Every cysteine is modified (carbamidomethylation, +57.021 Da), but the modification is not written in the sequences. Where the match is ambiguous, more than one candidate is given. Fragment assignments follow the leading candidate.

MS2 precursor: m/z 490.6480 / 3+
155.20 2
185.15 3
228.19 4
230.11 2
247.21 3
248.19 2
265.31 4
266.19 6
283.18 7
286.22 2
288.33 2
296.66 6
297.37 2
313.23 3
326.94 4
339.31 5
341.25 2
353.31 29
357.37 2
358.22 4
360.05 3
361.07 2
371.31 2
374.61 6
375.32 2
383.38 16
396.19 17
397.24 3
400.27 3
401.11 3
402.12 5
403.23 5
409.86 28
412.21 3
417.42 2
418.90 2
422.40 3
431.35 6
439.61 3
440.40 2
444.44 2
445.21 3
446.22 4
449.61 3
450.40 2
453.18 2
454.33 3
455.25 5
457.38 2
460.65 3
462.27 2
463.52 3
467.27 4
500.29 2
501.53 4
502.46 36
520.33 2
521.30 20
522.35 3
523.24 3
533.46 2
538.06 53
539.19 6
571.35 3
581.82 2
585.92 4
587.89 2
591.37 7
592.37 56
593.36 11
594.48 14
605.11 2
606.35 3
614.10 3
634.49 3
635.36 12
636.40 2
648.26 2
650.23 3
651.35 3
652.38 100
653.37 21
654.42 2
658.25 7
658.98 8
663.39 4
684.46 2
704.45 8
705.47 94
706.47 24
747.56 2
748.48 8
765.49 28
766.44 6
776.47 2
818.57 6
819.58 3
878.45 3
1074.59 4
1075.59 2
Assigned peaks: y2-NH3 266.19; y2 283.18; b7^2 353.31; y7^2 383.38; y3 396.19; y3 iso1 397.24; b8^2 409.86; b4 422.40; y4 467.27; b10^2 502.46; y5-H2O 520.33; b5 521.30; b5 iso1 522.35; b11^2 538.06; b6 592.37; b6 iso1 593.36; b12^2 594.48; y6-NH3 635.36; y6-NH3 iso1 636.40; y6 652.38; y6 iso1 653.37; b7 705.47; b7 iso1 706.47; y7 765.49; y7 iso1 766.44; b8 818.57; b8 iso1 819.58; y8 878.45; b11 1074.59; b11 iso1 1075.59
Best match: R(+10)LAAVALINAAIQK(+8)
Probability: 0.99
Calculated mass: 1468.9209 Da
Intensity explained: 73%
Bonds covered: 8 of 13
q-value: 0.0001
Measured neutral mass: 1468.922 Da
Residues the ladder does not order: R1-A4, N9-A10, Q13-K14

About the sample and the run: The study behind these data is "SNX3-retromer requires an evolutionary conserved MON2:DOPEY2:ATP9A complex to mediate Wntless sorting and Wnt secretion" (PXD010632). The sample comes from Homo sapiens. Sample conditions: strain: RPE-1; material: cell lysate; extract: GFP nanotrap immunoprecipitation; silac channels: GFP (light), GFP-SNX3 (medium), GFP-SNX12 (heavy). Proteins were subjected to digestion with trypsin. Acquired on LTQ Orbitrap Velos with CID. Fragment tolerance: 0.5 m/z.